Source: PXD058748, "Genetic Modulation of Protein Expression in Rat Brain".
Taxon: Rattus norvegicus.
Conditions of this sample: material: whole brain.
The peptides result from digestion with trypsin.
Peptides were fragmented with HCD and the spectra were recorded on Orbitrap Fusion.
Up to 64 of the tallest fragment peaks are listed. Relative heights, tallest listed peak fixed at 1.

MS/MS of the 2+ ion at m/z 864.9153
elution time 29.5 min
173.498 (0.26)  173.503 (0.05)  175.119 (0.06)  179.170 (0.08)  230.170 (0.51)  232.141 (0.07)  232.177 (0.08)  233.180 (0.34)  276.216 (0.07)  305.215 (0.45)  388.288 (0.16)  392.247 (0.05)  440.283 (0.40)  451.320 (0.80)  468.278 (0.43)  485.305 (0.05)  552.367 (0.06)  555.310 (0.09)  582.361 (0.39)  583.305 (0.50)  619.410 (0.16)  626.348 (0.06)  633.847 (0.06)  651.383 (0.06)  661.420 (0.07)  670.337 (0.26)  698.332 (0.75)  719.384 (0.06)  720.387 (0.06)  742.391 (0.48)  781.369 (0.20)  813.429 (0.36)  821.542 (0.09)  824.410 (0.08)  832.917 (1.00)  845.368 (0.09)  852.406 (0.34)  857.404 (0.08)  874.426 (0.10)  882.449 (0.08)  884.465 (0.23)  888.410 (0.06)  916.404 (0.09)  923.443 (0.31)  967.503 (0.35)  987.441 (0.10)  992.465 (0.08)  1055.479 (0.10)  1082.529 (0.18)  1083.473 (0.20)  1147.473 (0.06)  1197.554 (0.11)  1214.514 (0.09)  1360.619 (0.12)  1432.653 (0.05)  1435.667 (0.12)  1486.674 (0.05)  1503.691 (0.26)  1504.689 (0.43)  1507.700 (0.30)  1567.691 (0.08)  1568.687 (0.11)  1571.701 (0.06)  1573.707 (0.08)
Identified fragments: 832.917 precursor-CH4SO++; 451.320 y1; 698.332 b3; 583.305 b2; 742.391 y3; 305.215 whole tag; 468.278 b1; 440.283 a1; 582.361 y2; 813.429 y4; 967.503 y6-CH4SO; 852.406 b5-CH4SO; 923.443 b6-CH4SO; 670.337 a3; 884.465 y5; 1083.473 b7-CH4SO; 781.369 b4-CH4SO; 1082.529 y7-CH4SO; 1197.554 y8-CH4SO; 987.441 b6; 845.368 b4; 1214.514 b8-CH4SO; 916.404 b5; 555.310 a2; 1147.473 b7; 888.410 a5
Call: [TMTpro]-YDDM[Oxidation]AAC[Carbamidomethyl]MK[TMTpro] (confidence 99%)
Mods: a TMTpro tag on the N-terminus, oxidation on M4, carbamidomethylation on C7 and a TMTpro tag on K9
Monoisotopic mass: 1727.8178 Da
Error: -1.0 ppm
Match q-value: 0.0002
Protein: 14-3-3 protein zeta/delta (Ywhaz, P63102)
Organism: Rattus norvegicus
Precursor neutral mass: 1727.816 Da